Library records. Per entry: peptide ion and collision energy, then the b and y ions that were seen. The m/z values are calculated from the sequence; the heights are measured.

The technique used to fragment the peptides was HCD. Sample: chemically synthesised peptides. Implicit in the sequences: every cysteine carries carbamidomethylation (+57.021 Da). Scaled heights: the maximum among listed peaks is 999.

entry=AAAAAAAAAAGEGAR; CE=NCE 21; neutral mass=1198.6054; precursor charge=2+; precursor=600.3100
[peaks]
143.081   102 b2, 175.119   142 y1, 214.119   180 b3
285.156   555 b4, 303.178   237 y3, 356.193   790 b5
427.230   712 b6, 432.220   123 y4, 489.242   908 y5
493.754   109 y12^2, 498.267   713 b7, 529.273   125 y13^2
560.279   603 y6, 569.304   699 b8, 631.316   789 y7
640.341   501 b9, 702.353   999 y8, 711.378   449 b10
768.400   106 b11, 773.390   785 y9, 844.427   776 y10
915.464   507 y11

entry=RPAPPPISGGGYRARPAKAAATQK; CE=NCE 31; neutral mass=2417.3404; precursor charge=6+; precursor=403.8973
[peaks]
147.113   114 y1, 211.629   72 b4^2, 254.161   86 b2
260.156   25 b5^2, 275.171   22 y2, 308.682   5 b6^2
325.198   999 b3, 365.224   6 b7^2, 376.219   17 y3
422.251   106 b4, 443.261   9 y9^2, 447.256   27 y4
477.944   4 y13^3, 515.958   17 y15^3, 518.293   12 y5
519.304   13 b5, 534.966   42 y16^3, 544.302   6 b16^3
563.976   218 y17^3, 589.330   7 y6, 601.671   100 y18^3
634.022   26 y19^3, 634.359   40 b19^3, 666.373   5 y20^3
715.399   16 b22^3, 815.950   7 b16^2, 845.461   11 y17^2